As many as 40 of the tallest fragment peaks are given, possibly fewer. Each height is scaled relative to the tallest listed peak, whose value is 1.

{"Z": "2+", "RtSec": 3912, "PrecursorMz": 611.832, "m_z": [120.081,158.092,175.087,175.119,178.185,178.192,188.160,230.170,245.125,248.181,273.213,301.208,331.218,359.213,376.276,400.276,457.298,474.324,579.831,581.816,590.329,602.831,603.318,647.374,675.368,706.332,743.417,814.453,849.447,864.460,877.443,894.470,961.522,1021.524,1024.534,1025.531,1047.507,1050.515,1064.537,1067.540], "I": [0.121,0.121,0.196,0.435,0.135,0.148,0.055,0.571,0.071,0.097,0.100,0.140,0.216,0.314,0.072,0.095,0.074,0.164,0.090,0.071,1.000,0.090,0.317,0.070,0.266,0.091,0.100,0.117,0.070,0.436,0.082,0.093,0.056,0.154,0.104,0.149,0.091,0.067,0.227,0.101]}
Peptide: (+229.16)-EPLSSAFSR
How sure: very likely
PTMs: a TMT 6/10/11-plex tag on the N-terminus; Monoisotopic mass: 1221.6556 Da; Intensity explained: 43%; Protein match: Eukaryotic peptide chain release factor GTP-binding subunit ERF3B (GSPT2, Q8IYD1); Position in protein: 42-50; Organism: Homo sapiens; Neutral mass: 1221.649 Da
What each peak is: 120.081 [F immonium]; 158.092 [y1-NH3]; 175.119 [y1]; 230.170 [intact tag]; 245.125 [y2-NH3]; 331.218 [a1]; 359.213 [b1]; 602.831 [prec-H2O^2+]; 603.318 [prec-NH3^2+]; 743.417 [b5]; 814.453 [b6]; 864.460 [y8]; 961.522 [b7]

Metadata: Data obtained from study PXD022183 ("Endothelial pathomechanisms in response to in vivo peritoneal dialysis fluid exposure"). The material is from Homo sapiens. Digestion of the proteins employed trypsin. Instrument: Q Exactive (fragmentation by HCD).